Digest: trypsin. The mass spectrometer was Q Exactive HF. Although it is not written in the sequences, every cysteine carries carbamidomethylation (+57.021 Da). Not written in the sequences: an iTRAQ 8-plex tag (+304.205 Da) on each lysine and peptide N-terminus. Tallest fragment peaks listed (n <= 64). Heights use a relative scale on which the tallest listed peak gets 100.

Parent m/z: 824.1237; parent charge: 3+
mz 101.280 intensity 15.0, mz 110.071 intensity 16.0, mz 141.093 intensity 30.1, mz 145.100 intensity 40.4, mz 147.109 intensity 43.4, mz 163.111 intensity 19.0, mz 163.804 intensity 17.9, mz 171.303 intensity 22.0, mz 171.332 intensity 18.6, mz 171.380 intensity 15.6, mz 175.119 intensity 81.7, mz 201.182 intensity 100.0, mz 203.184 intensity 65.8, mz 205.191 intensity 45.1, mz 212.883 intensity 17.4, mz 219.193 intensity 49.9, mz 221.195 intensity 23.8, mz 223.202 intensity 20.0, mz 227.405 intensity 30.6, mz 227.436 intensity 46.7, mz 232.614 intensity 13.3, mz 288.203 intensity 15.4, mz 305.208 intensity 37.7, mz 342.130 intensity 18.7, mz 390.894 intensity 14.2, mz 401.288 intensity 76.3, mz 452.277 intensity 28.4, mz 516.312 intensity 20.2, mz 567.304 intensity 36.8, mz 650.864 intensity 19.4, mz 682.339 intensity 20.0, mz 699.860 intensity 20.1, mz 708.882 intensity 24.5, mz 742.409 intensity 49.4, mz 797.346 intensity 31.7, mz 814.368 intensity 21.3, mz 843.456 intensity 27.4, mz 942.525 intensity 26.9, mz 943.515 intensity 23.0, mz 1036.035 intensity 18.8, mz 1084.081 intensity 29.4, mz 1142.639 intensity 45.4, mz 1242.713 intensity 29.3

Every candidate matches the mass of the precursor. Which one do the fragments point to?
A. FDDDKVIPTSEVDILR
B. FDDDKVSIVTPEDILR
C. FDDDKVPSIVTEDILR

The answer is B.

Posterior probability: 99%
Peak assignments: 175.119 [y1], 401.288 [y3], 742.409 [y6], 1142.639 [y10], 567.304 [b2], 452.277 [b1], 843.456 [y7], 942.525 [y8], 516.312 [y4], 682.339 [b3], 342.130 [int. PED], 288.203 [y2]